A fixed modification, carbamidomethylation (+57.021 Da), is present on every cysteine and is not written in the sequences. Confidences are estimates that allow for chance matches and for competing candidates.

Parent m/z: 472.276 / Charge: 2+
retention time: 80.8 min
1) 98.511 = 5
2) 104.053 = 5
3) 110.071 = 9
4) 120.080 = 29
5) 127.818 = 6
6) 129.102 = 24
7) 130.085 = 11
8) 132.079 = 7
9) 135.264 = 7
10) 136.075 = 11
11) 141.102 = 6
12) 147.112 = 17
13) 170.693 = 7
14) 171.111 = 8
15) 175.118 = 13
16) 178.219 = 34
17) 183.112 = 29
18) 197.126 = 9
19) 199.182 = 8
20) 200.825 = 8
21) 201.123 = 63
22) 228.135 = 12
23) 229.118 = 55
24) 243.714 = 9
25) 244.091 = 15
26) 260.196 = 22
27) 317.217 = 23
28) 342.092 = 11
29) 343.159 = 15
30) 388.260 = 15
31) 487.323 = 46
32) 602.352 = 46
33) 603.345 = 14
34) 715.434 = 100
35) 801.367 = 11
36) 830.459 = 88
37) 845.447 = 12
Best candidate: LDLDVAGLK
Est. probability: 99%
PTMs: none; Calculated mass: 942.5386 Da; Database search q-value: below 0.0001; Species: Homo sapiens; Neutral mass: 942.537 Da; Order taken from the database: V5-A6
What each peak is: 129.102 is y1-H2O | 130.085 is y1-NH3 | 147.112 is y1 | 171.111 is int VA | 201.123 is a2 | 228.135 is int VAG | 229.118 is b2 | 260.196 is y2 | 317.217 is y3 | 343.159 is int DVAG | 487.323 is y5 | 602.352 is y6 | 715.434 is y7 | 830.459 is y8

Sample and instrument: Material from Homo sapiens was analysed. Sample conditions: material: retinal pigment epithelium, organelle-enriched fraction; clinical group: no AMD (Minnesota Grading System stage 1). Proteins were subjected to digestion with trypsin. Source instrument: Orbitrap Fusion Lumos.